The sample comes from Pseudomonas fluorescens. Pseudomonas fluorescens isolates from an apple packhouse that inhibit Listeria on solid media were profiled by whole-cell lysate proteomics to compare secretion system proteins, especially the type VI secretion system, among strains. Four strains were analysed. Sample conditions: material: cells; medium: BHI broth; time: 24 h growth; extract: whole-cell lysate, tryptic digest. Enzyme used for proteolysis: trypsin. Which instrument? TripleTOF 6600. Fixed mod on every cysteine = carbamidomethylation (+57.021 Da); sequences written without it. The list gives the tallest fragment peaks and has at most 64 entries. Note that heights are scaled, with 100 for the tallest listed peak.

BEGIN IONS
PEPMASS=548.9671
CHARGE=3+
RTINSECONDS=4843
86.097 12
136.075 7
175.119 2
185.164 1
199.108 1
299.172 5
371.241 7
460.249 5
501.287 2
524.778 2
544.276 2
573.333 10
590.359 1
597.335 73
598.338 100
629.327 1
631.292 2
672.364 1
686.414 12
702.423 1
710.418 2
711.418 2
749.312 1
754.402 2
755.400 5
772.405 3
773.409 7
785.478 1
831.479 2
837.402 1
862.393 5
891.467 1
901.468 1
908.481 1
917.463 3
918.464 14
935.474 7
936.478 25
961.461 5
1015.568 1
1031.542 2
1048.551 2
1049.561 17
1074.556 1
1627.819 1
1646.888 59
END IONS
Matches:
1. LVETLDTYIPEPVR: 0.90
Mods: none
Backbone bonds with an ion: 5 of 13
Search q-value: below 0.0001
Source protein: Elongation factor Tu (BK671_25020, A0A423L147)
Position in protein: 177-190
Organism: Pseudomonas fluorescens
Interpreted peaks:
ion	m/z
y1	175.119
y3	371.241
y5	597.335
y5++	299.172
y6	710.418
b7	772.405
b8	935.474
b9	1048.551
b7-H2O	754.402
b8-H2O	917.463
a2	185.164
imm L/I	86.097
imm Y	136.075